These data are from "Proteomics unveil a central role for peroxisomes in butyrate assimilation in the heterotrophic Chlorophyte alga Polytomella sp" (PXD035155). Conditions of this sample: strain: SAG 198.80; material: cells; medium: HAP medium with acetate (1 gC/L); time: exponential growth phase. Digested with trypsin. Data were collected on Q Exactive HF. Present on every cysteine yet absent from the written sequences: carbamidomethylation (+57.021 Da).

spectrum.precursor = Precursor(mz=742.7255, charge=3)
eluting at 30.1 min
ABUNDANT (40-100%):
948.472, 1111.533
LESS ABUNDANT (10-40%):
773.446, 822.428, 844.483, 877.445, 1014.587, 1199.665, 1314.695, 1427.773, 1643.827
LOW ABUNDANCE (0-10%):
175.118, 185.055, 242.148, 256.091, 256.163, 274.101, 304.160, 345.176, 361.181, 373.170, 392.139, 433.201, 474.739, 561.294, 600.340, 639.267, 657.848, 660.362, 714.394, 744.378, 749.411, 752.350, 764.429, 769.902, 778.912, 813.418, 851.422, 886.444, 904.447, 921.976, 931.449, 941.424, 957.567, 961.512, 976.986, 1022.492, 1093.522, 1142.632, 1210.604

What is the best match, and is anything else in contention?
1) AALQAQSELDGQGLALVKEER [0.99]

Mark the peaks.
| m/z | ion |
|---|---|
| 1014.587 | y9+ |
| 1199.665 | y11+ |
| 1314.695 | y12+ |
| 844.483 | y7+ |
| 1427.773 | y13+ |
| 877.445 | y16-H2O++ |
| 822.428 | y15++ |
| 773.446 | y6+ |
| 921.976 | y17++ |
| 561.294 | y4+ |
| 660.362 | y5+ |
| 957.567 | y8+ |
| 714.394 | y13++ |
| 600.340 | y11++ |
| 657.848 | y12++ |
| 778.912 | y14++ |
| 433.201 | y3+ |
| 304.160 | y2+ |
| 175.118 | y1+ |
| 813.418 | y15-H2O++ |
| 242.148 | internal LQ |
| 769.902 | y14-H2O++ |
| 256.163 | b3+ |

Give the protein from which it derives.
Uncharacterized protein (PPAR00522_LOCUS5921, A0A7S0YCV1, Polytomella parva), residues 212 to 232.

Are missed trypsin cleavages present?
1; cleavage was missed after K18.

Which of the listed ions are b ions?
b3.

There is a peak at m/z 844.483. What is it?
The ion y7+ gives the peak at m/z 844.483; it corresponds to the last 7 residues (ALVKEER), charge 1+.